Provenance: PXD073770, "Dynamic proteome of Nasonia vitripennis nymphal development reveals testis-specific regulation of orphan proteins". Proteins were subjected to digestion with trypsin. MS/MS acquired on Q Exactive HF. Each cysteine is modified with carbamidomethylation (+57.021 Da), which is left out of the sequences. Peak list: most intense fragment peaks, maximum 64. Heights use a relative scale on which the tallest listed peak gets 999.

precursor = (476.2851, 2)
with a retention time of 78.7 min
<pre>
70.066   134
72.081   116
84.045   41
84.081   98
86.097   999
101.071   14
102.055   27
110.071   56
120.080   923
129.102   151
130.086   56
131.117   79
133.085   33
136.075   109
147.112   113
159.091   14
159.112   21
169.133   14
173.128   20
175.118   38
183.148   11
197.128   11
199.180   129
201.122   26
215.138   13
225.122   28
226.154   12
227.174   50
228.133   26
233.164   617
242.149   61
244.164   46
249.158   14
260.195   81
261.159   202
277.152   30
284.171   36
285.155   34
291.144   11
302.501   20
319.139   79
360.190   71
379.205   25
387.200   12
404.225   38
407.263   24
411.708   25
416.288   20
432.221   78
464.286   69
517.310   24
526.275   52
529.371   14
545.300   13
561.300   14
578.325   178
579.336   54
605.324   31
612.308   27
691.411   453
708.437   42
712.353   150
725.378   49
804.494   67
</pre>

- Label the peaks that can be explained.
  imm K-NH3 = 84.081 | imm L/I = 86.097 | imm F = 120.080 | y1-H2O+ = 129.102 | y1-NH3+ = 130.086 | y1+ = 147.112 | int. LI-CO = 199.180 | int. LI = 227.174 | int. IN = 228.133 | a2+ = 233.164 | y2+ = 260.195 | b2+ = 261.159 | int. ING = 285.155 | int. NGF = 319.139 | y3+ = 407.263 | int. INGF = 432.221 | y4+ = 464.286 | a5+ = 517.310 | b5+ = 545.300 | y5-NH3+ = 561.300 | y5+ = 578.325 | y6+ = 691.411 | y7+ = 804.494

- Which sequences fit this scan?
  #1 FLINGFLK: near certain, 99%

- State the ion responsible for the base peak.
  Ion imm L/I is the peak at m/z 86.097: the immonium ion of leucine or isoleucine.

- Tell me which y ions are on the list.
  y1, y2, y3, y4, y5, y6 and y7.

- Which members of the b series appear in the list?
  b2 and b5.

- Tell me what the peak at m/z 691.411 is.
  m/z 691.411 = y6+; the last 6 residues (INGFLK), charge 1+.